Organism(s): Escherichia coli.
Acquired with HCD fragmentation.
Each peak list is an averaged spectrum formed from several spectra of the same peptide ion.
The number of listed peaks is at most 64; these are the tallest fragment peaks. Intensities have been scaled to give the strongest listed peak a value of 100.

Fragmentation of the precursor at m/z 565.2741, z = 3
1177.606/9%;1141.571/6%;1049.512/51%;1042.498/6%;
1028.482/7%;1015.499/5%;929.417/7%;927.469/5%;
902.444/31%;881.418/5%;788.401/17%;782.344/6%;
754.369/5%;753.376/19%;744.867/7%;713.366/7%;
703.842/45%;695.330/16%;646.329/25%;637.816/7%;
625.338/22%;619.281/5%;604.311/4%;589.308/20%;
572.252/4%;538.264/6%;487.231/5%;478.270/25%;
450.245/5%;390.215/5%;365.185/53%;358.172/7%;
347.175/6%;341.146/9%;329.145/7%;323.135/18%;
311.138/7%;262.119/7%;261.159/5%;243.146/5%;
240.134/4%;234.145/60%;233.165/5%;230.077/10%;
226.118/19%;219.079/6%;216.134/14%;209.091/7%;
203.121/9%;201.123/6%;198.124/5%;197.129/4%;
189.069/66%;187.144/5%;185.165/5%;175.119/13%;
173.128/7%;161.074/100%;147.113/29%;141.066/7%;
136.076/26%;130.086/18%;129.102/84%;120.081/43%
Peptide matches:
* GMVN[Deamidated]NKFNYFIMSK	very likely
* GMVNN[Deamidated]KFNYFIMSK	long shot
Positional isomers that this scan does not fully resolve.
Chemical formula: C77H116N18O21S2 | Share of listed intensity explained: 82% | Cleavages seen: 12 of 13 | Protein: Phosphoribosylaminoimidazole-succinocarboxamide synthase (purC, P0A7D7) | Organism: Escherichia coli | Residues the ladder does not order: G1-M2
Fragment annotation, assuming the first:
| m/z | ion |
|---|---|
| 147.113 | y1+ |
| 234.145 | y2+ |
| 365.185 | y3+ |
| 478.270 | y4+ |
| 625.338 | y5+ |
| 788.401 | y6+ |
| 902.444 | y7+ |
| 1049.512 | y8+ |
| 1177.606 | y9+ |
| 589.308 | y9++ |
| 646.329 | y10++ |
| 703.842 | y11++ |
| 753.376 | y12++ |
| 189.069 | b2+ |
| 129.102 | y1-H2O+ |
| 130.086 | y1-NH3+ |
| 216.134 | y2-H2O+ |
| 347.175 | y3-H2O+ |
| 637.816 | y10-NH3++ |
| 695.330 | y11-NH3++ |
| 744.867 | y12-NH3++ |
| 161.074 | a2+ |
| 219.079 | internal-MS |
| 230.077 | internal-N[Deamidated]N |
| 233.165 | internal-FI-CO |
| 243.146 | internal-NK |
| 261.159 | internal-FI |
| 262.119 | internal-FN |
| 311.138 | internal-YF |
| 329.145 | internal-VN[Deamidated]N |
| 358.172 | internal-N[Deamidated]NK |
| 390.215 | internal-NKF |
| 538.264 | internal-NYFI |
| 572.252 | internal-FNYF |
| 120.081 | Imm-F |
| 136.076 | Imm-Y |